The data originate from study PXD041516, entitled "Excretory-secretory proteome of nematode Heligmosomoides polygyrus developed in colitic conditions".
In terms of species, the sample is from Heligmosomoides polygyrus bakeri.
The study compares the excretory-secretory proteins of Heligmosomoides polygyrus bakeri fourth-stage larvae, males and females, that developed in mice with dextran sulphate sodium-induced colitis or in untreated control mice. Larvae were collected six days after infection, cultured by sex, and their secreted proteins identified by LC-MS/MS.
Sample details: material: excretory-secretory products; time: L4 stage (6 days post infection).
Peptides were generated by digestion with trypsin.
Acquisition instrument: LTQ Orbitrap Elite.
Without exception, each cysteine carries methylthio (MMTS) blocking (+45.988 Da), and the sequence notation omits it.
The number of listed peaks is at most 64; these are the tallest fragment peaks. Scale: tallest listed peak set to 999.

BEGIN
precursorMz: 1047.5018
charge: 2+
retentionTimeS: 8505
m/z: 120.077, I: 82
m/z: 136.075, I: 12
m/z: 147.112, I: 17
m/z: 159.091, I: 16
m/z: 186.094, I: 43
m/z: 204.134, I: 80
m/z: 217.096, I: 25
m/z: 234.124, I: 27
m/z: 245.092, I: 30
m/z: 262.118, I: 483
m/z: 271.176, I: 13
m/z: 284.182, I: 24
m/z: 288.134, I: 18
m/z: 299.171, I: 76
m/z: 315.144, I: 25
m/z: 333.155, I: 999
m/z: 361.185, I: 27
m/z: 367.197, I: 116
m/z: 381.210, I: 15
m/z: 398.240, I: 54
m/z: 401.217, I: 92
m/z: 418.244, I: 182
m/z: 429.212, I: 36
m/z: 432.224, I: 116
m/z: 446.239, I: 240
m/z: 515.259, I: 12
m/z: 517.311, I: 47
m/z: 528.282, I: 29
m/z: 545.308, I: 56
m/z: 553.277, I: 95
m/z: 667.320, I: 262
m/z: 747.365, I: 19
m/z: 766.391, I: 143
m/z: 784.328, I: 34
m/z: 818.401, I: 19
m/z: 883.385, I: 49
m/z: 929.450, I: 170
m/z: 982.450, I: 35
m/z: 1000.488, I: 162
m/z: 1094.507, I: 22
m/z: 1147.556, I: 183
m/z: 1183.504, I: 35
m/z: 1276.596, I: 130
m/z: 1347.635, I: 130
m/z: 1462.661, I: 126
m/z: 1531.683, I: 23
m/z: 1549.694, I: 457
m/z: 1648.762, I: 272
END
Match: FNAIVSDAEFAYVNWYGK (near certain)
Modifications: none
Chemical formula: C100H136N22O28
Intensity explained: 88%
Bond coverage: 16 of 17
Source protein: Ground-like domain-containing protein (HPBE_LOCUS13267, A0A183FXI5)
Protein positions: 425-442
Organism: Heligmosomoides polygyrus
Neutral mass: 2092.989 Da
Ions assigned:
mz,ion
333.155,b3
262.118,b2
1549.694,y13
1648.762,y14
667.320,y5
446.239,b4
1147.556,y9
418.244,a4
929.450,y7
1000.488,y8
766.391,y6
1276.596,y10
1347.635,y11
1462.661,y12
367.197,y3
553.277,y4
204.134,y2
299.171,internal NAI
545.308,b5
398.240,internal NAIV
517.311,a5
429.212,b4-NH3
245.092,b2-NH3
528.282,b5-NH3
234.124,a2
315.144,b3-H2O
1531.683,y13-H2O
1094.507,b10
818.401,b8
747.365,b7
147.112,y1
159.091,immonium W
136.075,immonium Y